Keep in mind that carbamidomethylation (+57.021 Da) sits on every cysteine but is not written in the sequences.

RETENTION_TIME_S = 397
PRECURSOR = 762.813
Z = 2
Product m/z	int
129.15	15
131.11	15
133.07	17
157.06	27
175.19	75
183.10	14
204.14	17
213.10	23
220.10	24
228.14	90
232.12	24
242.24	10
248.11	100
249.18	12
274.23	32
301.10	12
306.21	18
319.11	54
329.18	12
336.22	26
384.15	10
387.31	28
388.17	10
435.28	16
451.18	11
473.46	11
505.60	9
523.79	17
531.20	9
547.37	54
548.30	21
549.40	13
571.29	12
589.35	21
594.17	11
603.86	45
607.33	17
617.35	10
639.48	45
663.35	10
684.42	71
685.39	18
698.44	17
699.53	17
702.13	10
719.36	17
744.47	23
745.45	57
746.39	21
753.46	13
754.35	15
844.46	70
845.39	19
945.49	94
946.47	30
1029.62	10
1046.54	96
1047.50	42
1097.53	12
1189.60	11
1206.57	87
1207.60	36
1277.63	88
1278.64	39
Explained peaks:
mz,ion
175.19,y1
274.23,y2
387.31,y3
547.37,y4
684.42,y5
844.46,y6
945.49,y7
473.46,y7++
1046.54,y8
523.79,y8++
1206.57,y9
603.86,y9++
1277.63,y10
639.48,y10++
719.36,y11++
248.11,b2
319.11,b3
157.06,y1-H2O
301.10,b3-H2O
663.35,b6-H2O
220.10,a2
451.18,a4
388.17,y3 M+1
548.30,y4 M+1
685.39,y5 M+1
845.39,y6 M+1
946.47,y7 M+1
1047.50,y8 M+1
1207.60,y9 M+1
1278.64,y10 M+1
Leading candidate: SCACTTCHCIVR
Posterior probability: 0.99
Modifications: only the fixed ones
Formula: C57H97N21O20S4
Explained intensity: 67%
Protein match: 2Fe-2S ferredoxin (fdx, P0A9R5)
Position in protein: 45-56
Species: Escherichia coli
Observed mass: 1523.611 Da
Stretches of unproven order: none

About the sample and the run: The specimen is from Escherichia coli. Clinical Escherichia coli and Klebsiella pneumoniae isolates were profiled by whole genome sequencing, broth microdilution susceptibility testing and shotgun proteomics to see which antimicrobial resistance proteins can be detected by LC-MS/MS and explain resistance to beta-lactams, aminoglycosides and fluoroquinolones. Protein abundances, including porins, were compared between resistant and susceptible isolates. Recorded for this sample: material: cell pellet; medium: Mueller-Hinton II broth; time: overnight culture. The enzyme used for digestion was trypsin. Peptides were fragmented with HCD and the spectra were recorded on Orbitrap Fusion Lumos. MS2 resolution: low (0.5 m/z tolerance).